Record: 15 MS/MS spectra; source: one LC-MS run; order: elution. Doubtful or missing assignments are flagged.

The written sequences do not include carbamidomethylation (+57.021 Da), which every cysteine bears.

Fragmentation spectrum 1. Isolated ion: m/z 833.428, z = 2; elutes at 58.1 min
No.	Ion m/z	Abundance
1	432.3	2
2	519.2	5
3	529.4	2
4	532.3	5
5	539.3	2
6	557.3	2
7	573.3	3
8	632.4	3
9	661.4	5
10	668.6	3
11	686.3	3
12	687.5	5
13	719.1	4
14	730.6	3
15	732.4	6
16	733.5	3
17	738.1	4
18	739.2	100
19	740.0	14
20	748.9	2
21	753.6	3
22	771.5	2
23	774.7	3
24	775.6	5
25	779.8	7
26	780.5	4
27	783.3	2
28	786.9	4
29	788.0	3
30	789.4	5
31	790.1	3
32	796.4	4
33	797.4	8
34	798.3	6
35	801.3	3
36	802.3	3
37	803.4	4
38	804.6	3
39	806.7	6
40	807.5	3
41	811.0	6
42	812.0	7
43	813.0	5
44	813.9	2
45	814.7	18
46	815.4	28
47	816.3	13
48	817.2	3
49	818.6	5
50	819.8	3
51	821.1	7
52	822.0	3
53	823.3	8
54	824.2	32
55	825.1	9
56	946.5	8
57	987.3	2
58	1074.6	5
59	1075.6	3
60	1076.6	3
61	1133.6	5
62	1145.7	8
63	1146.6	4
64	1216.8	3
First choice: STPYAAQITAESALNK as its M+1 isotope (high)
Theoretical neutral mass: 1663.8417 Da | Observed mass: 1664.841 Da (M+1 peak) | Order not shown by the fragments: S1-T2, P3-Y4, I8-T9, S12-K16
Identified fragments:
y5: 532.3
y6: 661.4
y7: 732.4
y7 isotope: 733.5
y14++: 739.2
b8-NH3 or y8-H2O: 815.4
precursor-H2O++: 824.2
y9: 946.5
y10: 1074.6
y10 isotope: 1075.6
b11: 1133.6
y11: 1145.7
y11 isotope: 1146.6
y12: 1216.8

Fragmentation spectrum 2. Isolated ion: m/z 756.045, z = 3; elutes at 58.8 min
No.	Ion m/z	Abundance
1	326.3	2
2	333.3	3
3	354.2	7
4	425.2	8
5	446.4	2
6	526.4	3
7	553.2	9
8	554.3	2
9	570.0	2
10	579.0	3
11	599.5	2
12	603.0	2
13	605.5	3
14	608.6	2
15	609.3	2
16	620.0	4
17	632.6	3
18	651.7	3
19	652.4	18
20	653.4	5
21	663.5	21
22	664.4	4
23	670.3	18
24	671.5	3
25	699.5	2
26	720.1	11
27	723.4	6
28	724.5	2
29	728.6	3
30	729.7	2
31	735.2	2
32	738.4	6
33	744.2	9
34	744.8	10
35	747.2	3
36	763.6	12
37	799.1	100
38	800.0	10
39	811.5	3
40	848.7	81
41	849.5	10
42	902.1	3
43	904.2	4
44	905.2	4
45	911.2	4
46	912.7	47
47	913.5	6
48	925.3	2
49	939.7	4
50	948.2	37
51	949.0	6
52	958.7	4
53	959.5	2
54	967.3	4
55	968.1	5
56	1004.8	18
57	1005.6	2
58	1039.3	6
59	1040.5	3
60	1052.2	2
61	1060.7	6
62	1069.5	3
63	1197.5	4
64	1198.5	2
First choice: not identified
Observed mass: 2265.113 Da

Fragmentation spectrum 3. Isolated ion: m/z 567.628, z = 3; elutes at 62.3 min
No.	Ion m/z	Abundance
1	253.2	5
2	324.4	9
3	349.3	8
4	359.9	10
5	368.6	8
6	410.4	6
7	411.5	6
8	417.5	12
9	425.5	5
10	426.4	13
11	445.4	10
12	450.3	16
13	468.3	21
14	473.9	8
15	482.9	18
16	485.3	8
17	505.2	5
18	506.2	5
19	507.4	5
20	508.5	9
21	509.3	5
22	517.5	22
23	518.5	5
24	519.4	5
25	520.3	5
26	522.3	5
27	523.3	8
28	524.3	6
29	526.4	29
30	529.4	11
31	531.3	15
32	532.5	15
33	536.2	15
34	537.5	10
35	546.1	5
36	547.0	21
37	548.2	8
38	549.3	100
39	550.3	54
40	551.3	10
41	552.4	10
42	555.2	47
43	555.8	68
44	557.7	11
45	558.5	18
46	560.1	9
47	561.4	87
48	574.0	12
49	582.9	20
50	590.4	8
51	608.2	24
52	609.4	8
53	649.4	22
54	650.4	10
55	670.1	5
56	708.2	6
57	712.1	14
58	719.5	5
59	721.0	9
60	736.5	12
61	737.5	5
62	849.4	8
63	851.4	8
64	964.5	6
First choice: MKYILSIDQGTTSSR as its M+1 isotope (high)
Theoretical neutral mass: 1698.8611 Da | Observed mass: 1699.862 Da (M+1 peak) | Order not shown by the fragments: M1-K2, Y3-I4, S6-I7, D8-Q9, G10-T11, S13-R15
Identified fragments:
y3: 349.3
b7++: 425.5
y8++: 426.4
y4: 450.3
b8-H2O++ or y9-H2O++: 473.9
y9++ or b8++: 482.9
y10++: 526.4
b4: 536.2
b9++: 547.0
precursor-H2O+++: 561.4
y11++: 582.9
y6-H2O: 590.4
y6: 608.2
y6 isotope: 609.4
b5: 649.4
b5 isotope: 650.4
y13++: 721.0
b6 or y7: 736.5
b7: 849.4
y8: 851.4

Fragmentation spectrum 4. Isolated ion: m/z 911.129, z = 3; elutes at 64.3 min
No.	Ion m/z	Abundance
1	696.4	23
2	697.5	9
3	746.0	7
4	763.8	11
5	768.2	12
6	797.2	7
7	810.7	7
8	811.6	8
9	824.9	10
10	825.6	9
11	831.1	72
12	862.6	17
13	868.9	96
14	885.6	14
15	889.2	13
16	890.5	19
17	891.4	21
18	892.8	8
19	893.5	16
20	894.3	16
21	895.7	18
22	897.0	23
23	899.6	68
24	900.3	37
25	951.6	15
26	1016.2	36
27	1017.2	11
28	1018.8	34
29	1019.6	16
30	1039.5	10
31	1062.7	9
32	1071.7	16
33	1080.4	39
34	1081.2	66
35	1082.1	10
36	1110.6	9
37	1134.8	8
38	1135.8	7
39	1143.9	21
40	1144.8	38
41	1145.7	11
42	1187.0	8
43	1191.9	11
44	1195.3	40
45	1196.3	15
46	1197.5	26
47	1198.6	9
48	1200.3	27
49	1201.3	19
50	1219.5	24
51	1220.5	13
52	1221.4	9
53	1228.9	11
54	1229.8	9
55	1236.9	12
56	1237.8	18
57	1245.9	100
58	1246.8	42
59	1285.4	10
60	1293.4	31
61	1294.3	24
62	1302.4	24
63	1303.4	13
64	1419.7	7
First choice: unknown
Observed mass: 2730.365 Da

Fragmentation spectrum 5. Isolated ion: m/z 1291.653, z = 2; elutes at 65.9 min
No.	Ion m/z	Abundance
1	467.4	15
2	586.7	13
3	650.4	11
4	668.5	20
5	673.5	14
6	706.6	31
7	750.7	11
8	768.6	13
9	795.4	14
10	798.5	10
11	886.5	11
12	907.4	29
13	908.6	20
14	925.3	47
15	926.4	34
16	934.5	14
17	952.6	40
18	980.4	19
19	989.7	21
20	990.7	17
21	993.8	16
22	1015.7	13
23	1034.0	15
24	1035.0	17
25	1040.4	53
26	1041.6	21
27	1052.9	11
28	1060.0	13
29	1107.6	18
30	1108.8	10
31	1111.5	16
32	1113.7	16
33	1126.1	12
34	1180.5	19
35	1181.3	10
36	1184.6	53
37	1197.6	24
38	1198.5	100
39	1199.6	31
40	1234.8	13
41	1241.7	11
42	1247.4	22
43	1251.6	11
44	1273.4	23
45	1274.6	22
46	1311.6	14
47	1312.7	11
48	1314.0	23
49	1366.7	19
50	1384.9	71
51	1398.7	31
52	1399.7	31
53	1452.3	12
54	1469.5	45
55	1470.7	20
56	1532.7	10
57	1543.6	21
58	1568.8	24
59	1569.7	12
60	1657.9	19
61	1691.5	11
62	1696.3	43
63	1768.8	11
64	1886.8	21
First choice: ITTKEEIAQVASISAN[+0.9840]NDSYIGEK (fairly high)
Theoretical neutral mass: 2581.2759 Da | Observed mass: 2581.291 Da | Order not shown by the fragments: I1-A8, N17-D18, S19-K24
Identified fragments:
b7-NH3: 798.5
b8: 886.5
y8-H2O: 907.4
y8-H2O isotope: 908.6
y8: 925.3
y8 isotope: 926.4
y9: 1040.4
y9 isotope: 1041.6
y10: 1111.5
b10: 1113.7
y11-H2O: 1180.5
y11-H2O isotope: 1181.3
b11: 1184.6
y11: 1198.5
y11 isotope: 1199.6
y12: 1311.6
y12 isotope: 1312.7
b13-H2O: 1366.7
b13: 1384.9
y13: 1398.7
y13 isotope: 1399.7
y14: 1469.5
y14 isotope: 1470.7
y15: 1568.8
y15 isotope: 1569.7
b16: 1657.9
b18: 1886.8

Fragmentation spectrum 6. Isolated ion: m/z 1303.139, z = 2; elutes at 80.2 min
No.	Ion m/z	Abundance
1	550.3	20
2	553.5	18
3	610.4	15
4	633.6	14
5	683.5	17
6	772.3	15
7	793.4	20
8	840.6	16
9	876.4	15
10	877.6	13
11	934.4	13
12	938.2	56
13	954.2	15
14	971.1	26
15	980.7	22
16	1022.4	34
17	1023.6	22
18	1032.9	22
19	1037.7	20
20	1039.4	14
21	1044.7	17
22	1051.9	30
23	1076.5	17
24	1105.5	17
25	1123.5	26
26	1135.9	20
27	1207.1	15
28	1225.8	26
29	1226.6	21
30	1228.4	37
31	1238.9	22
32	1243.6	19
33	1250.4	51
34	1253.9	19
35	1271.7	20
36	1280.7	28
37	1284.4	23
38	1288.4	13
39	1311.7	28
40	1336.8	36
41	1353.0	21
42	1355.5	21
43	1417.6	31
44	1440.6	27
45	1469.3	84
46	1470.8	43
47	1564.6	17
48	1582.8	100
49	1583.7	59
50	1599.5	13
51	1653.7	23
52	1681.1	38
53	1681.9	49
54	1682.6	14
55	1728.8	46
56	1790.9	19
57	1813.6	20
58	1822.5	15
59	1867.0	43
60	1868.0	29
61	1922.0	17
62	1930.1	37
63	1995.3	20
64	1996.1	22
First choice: AYIVYQGQVLDEGDVDYIISSEK as its M+1 isotope (fairly high)
Theoretical neutral mass: 2603.2643 Da | Observed mass: 2604.263 Da (M+1 peak) | Order not shown by the fragments: A1-Y5, G7-Q8, G13-K23
Identified fragments:
b5: 610.4
b9: 1022.4
b10: 1135.9
y11: 1225.8
y11 isotope: 1226.6
b11: 1250.4
y14: 1582.8
y14 isotope: 1583.7
y15: 1681.9
y17: 1867.0
y17 isotope: 1868.0

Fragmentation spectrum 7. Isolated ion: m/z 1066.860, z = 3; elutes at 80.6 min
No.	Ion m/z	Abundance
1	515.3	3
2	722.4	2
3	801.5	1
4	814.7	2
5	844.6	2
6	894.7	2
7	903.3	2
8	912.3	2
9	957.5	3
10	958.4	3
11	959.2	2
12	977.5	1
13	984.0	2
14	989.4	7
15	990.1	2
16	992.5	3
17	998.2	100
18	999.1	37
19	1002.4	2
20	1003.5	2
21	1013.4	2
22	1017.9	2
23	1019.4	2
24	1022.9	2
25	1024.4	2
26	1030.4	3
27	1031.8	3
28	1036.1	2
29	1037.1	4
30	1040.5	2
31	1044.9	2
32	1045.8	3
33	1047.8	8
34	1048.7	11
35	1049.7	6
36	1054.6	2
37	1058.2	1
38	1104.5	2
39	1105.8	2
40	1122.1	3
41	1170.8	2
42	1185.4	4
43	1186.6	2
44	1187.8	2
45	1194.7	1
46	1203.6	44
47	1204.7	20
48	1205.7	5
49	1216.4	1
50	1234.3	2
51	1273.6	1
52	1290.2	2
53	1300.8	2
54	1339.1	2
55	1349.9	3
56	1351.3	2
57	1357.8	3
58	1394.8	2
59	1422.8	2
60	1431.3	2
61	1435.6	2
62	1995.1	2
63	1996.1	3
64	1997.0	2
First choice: SGANGKDLTLFVPPNTEVYNENDGTLLYR as its M+1 isotope (low) or SGANGKDLTLFVPPN[+0.9840]TEVYNENDGTLLYR (very low)
The extra dalton could be deamidation or an isotope peak.
Observed mass: 3197.558 Da (M+1 peak)
Identified fragments, assuming the first:
b6: 515.3
b10: 957.5
y17++: 998.2
b19++: 1002.4
y18++: 1047.8
b12: 1203.6
b12 isotope: 1204.7
y11: 1357.8
y17: 1995.1
y17 isotope: 1996.1

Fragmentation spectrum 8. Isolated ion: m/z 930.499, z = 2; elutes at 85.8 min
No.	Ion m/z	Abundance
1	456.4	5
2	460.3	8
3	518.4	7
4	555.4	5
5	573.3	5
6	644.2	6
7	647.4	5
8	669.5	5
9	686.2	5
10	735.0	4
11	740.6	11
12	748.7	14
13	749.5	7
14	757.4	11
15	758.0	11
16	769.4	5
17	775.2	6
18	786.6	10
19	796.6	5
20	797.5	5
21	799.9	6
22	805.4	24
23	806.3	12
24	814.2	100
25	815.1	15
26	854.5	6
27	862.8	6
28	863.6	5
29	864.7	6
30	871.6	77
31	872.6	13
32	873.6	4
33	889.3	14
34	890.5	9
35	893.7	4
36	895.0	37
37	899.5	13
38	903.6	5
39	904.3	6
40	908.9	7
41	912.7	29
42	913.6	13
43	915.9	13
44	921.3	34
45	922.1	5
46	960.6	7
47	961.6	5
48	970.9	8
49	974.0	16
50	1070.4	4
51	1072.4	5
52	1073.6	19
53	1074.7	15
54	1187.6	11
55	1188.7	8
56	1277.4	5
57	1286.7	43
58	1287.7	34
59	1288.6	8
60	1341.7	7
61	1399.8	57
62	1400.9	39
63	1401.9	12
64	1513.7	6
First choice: KEFIEQNALNVINLDV as its M+1 isotope (high)
Theoretical neutral mass: 1857.9836 Da | Observed mass: 1858.983 Da (M+1 peak) | Order not shown by the fragments: K1-I4, Q6-N7
Identified fragments:
y4: 460.3
b4: 518.4
y5-H2O: 555.4
y5: 573.3
b5: 647.4
b6-H2O: 757.4
y7-NH3: 769.4
y7: 786.6
b14++: 814.2
b15++: 871.6
b7: 889.3
b7 isotope: 890.5
y8: 899.5
precursor-H2O++: 921.3
b8: 960.6
b8 isotope: 961.6
b9: 1073.6
b9 isotope: 1074.7
b10: 1187.6
b10 isotope: 1188.7
b11: 1286.7
b11 isotope: 1287.7
y12: 1341.7
b12: 1399.8
b12 isotope: 1400.9
b13: 1513.7

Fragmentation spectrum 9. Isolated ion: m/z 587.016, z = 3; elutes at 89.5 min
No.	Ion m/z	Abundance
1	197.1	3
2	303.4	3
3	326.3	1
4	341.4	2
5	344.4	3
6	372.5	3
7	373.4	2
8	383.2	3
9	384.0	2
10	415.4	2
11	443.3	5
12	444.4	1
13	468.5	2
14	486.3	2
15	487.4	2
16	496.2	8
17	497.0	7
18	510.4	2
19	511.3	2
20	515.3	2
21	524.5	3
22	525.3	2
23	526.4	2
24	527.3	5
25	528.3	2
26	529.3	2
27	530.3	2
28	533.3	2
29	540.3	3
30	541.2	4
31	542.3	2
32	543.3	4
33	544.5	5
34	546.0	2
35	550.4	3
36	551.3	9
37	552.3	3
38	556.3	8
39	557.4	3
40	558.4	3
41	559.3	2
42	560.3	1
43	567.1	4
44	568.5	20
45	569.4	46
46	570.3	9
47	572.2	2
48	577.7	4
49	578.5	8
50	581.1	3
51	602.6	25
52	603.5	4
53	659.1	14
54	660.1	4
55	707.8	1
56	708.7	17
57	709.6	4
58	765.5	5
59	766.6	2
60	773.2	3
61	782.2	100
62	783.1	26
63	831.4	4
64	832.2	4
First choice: PVFVIPDILPHLDRK (high)
Theoretical neutral mass: 1758.0192 Da | Observed mass: 1758.026 Da | Order not shown by the fragments: P1-V2, P6-D7, P10-K15
Identified fragments:
b2: 197.1
b3: 344.4
b4: 443.3
b4 isotope: 444.4
y8++: 496.2
b5: 556.3
b5 isotope: 557.4
y10++: 602.6
y11++: 659.1
y12++: 708.7
y6: 765.5
y6 isotope: 766.6
y13++: 782.2

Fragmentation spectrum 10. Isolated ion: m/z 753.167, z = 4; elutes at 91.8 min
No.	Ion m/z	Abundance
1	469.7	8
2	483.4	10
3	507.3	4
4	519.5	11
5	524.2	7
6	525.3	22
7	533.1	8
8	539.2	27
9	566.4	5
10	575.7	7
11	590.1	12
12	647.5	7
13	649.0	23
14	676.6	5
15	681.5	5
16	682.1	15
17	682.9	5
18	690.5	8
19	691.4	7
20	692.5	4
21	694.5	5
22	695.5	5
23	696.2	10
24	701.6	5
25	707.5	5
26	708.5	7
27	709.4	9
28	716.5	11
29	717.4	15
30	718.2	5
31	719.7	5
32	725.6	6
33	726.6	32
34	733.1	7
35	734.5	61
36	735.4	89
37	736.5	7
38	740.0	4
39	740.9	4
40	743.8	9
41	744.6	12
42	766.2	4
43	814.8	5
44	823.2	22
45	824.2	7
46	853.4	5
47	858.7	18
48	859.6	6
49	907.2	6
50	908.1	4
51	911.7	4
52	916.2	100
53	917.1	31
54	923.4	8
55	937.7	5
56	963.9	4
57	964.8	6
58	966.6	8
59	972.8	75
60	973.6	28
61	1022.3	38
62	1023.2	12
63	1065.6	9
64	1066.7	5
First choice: IKNPITGEIVLDANEEISEAKIELLEK as its M+1 isotope (fairly high)
Theoretical neutral mass: 3007.6329 Da | Observed mass: 3008.639 Da (M+1 peak) | Order not shown by the fragments: I1-I5, T6-E8, E15-K21, I22-K27
Identified fragments:
b5: 566.4
b11++: 590.1
y17+++: 649.0
y18+++: 682.1
b14++: 740.0
y6: 744.6
y14++: 823.2
b8: 853.4
y15++: 858.7
y16++: 916.2
b9: 966.6
y17++: 972.8
y18++: 1022.3
b10: 1065.6
b10 isotope: 1066.7

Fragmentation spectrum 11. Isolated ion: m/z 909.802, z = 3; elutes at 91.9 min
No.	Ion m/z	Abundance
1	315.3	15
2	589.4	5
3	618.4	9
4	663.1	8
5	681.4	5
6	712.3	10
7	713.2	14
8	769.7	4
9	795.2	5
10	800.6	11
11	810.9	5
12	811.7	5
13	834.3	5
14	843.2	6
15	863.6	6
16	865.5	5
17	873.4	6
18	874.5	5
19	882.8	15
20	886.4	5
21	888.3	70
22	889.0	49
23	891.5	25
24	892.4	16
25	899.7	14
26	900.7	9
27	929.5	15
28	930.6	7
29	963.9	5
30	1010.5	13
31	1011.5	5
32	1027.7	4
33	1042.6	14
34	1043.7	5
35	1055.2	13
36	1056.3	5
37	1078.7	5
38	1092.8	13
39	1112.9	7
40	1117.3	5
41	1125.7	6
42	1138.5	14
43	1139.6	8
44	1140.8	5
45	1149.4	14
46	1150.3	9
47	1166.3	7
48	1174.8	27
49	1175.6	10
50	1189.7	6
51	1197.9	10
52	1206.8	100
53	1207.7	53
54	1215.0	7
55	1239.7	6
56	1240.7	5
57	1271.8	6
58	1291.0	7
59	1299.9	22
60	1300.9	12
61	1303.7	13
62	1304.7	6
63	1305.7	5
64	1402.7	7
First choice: KGLGFDASSFKWVNM[+15.9949]IESGIIDPAK as its M+1 isotope (fairly high)
Theoretical neutral mass: 2725.3785 Da | Observed mass: 2726.384 Da (M+1 peak) | Order not shown by the fragments: G2-F5, A7-S9, G19-I20, P23-K25
Identified fragments:
y3: 315.3
b6: 618.4
b12++: 663.1
b13++: 712.3
y7: 713.2
b14++: 769.7
y14++: 795.2
y8: 800.6
b15++: 843.2
b9: 863.6
b16++: 899.7
y9: 929.5
y9 isotope: 930.6
b10: 1010.5
b10 isotope: 1011.5
y10: 1042.6
y10 isotope: 1043.7
y19++: 1055.2
b20++: 1092.8
y20++: 1112.9
b11: 1138.5
b11 isotope: 1139.6
b21++: 1149.4
y11: 1189.7
b22-H2O++: 1197.9
b22++: 1206.8
y24++: 1299.9
y12: 1303.7
y12 isotope: 1304.7
y13: 1402.7

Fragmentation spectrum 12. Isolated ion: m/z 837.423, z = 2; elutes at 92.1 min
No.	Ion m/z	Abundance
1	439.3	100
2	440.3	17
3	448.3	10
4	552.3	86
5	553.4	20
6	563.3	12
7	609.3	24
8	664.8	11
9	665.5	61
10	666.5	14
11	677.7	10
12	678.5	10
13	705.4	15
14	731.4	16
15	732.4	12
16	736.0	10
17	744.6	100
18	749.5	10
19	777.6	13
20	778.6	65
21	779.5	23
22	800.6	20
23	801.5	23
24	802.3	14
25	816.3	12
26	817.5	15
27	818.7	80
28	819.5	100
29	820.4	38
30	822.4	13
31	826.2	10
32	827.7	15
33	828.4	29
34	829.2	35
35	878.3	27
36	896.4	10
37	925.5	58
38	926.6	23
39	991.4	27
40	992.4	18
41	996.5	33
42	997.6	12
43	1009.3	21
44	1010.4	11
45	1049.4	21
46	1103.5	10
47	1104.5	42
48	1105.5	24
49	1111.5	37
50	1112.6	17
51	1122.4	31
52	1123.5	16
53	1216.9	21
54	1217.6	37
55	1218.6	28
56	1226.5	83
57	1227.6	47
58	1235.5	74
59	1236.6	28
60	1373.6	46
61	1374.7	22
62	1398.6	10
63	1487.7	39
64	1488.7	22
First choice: SVNFDDAFILIYEK (high)
Theoretical neutral mass: 1672.8348 Da | Observed mass: 1672.831 Da | Order not shown by the fragments: S1-V2, E13-K14
Identified fragments:
y3: 439.3
y3 isotope: 440.3
b4: 448.3
y4: 552.3
y4 isotope: 553.4
b5: 563.3
y5: 665.5
y5 isotope: 666.5
b6 or y11-H2O++: 678.5
y12++: 744.6
y6: 778.6
y6 isotope: 779.5
precursor-H2O++: 828.4
b8-H2O: 878.3
b8: 896.4
y7: 925.5
y7 isotope: 926.6
b9-H2O: 991.4
y8: 996.5
y8 isotope: 997.6
b9: 1009.3
b9 isotope: 1010.4
b10-H2O: 1104.5
b10-H2O isotope: 1105.5
y9: 1111.5
y9 isotope: 1112.6
b10: 1122.4
b10 isotope: 1123.5
b11-H2O: 1217.6
y10: 1226.5
y10 isotope: 1227.6
b11: 1235.5
b11 isotope: 1236.6
y11: 1373.6
y11 isotope: 1374.7
b12: 1398.6
y12: 1487.7
y12 isotope: 1488.7

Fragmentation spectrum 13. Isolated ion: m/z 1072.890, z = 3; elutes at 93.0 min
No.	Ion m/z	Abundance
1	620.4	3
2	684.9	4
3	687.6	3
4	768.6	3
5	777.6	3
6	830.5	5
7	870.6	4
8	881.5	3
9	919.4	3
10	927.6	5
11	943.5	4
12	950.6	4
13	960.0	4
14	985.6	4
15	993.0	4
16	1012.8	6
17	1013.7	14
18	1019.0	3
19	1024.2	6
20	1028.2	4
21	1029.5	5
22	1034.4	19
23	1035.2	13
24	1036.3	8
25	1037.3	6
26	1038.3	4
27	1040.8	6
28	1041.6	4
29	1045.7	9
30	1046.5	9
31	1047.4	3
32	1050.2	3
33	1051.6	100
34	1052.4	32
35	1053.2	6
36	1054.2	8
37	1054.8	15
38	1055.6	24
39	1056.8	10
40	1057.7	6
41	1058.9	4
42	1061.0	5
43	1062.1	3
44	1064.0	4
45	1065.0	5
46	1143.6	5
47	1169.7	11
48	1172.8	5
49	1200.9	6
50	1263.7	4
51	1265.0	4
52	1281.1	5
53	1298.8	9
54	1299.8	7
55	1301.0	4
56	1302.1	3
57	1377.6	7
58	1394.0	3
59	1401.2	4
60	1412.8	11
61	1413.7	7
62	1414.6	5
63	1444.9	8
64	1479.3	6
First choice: DGVSVAREIELENPFEN[+0.9840]M[+15.9949]GAQLLKEVAIK (very low) or DGVSVAREIELENPFENM[+15.9949]GAQLLKEVAIK as its M+1 isotope (very low) or DGVSVAREIELEN[+0.9840]PFENM[+15.9949]GAQLLKEVAIK (very low)
The extra dalton could be deamidation or an isotope peak.
Observed mass: 3215.648 Da
Identified fragments, assuming the first:
y6: 687.6
b9: 927.6
b11 or y11: 1169.7
b12: 1298.8
b12 isotope: 1299.8
b13: 1412.8
b13 isotope: 1413.7
b27++: 1479.3

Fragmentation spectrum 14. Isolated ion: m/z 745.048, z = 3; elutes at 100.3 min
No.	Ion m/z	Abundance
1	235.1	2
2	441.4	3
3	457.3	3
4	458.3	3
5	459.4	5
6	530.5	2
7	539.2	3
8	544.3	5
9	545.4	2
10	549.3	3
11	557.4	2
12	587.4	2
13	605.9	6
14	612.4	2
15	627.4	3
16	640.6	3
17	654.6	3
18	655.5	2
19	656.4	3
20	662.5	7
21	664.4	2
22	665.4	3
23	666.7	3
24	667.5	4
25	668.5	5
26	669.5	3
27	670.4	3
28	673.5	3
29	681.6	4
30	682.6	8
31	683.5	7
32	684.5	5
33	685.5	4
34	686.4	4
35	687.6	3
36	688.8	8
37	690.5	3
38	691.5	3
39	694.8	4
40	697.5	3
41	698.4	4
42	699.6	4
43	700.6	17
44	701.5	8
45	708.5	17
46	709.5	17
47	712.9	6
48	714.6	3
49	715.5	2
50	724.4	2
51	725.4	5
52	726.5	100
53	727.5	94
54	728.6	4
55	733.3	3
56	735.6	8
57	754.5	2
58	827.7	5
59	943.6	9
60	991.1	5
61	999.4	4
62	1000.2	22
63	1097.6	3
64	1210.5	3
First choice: SALQNAASIAGLLLTTECAITD (low)
Observed mass: 2232.122 Da
Identified fragments:
y2: 235.1
b7: 656.4
y6: 708.5
b8-H2O: 725.4
b8-NH3: 726.5
b19++: 943.6
b20++: 1000.2
b12: 1097.6

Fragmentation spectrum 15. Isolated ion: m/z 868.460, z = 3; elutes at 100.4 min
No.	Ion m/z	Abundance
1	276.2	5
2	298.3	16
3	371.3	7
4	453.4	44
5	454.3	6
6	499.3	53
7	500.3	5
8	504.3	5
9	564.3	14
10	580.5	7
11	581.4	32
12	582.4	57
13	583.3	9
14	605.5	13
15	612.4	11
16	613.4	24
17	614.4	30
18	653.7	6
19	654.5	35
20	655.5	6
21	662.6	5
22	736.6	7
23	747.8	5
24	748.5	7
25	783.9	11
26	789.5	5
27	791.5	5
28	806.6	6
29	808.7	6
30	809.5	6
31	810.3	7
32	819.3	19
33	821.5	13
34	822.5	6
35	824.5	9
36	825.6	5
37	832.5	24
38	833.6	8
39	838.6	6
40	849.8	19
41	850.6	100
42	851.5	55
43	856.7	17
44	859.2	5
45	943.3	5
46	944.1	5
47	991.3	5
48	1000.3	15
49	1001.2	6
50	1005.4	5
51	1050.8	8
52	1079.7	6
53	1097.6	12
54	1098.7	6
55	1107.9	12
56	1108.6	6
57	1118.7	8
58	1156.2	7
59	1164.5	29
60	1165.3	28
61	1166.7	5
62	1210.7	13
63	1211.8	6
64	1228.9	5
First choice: SALQNAASIAGLLLTTECAITDIKE (fairly high)
Theoretical neutral mass: 2602.3524 Da | Observed mass: 2602.358 Da | Order not shown by the fragments: S1-L3, Q4-I9, A10-L12, T15-C18, A19-I20
Identified fragments:
y2: 276.2
y3-H2O: 371.3
y4: 504.3
y5: 605.5
b14-H2O++: 653.7
b14++: 662.6
y7: 789.5
b17-H2O++: 819.3
b9-H2O: 838.6
b9: 856.7
b20-H2O++: 991.3
b20++: 1000.3
b21++: 1050.8
b12-H2O: 1079.7
b12: 1097.6
b12 isotope: 1098.7
b22++: 1107.9
b23++: 1164.5
y22++: 1166.7
b13: 1210.7
b13 isotope: 1211.8
b24++: 1228.9

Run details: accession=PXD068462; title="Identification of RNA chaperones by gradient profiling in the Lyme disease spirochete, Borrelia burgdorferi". Sample species: Borreliella burgdorferi. Gradient profiling of Borrelia burgdorferi lysate on a glycerol gradient to find RNA-binding proteins that co-sediment with small RNAs and nascent mRNAs. Proteins in each gradient fraction of one lysate were identified by label-free LC-MS/MS; candidate proteins were then tested for RNA chaperone activity in vitro. Recorded for this sample: run type: fraction series; strain: B31-5A4; material: cell lysate; medium: BSK-II medium; extract: glycerol gradient 10-40% fraction; fraction: fraction 7. Proteins were digested with trypsin. Fragment spectra were generated by CID and measured on LTQ Orbitrap Velos. MS2 resolution: low (0.5 m/z tolerance).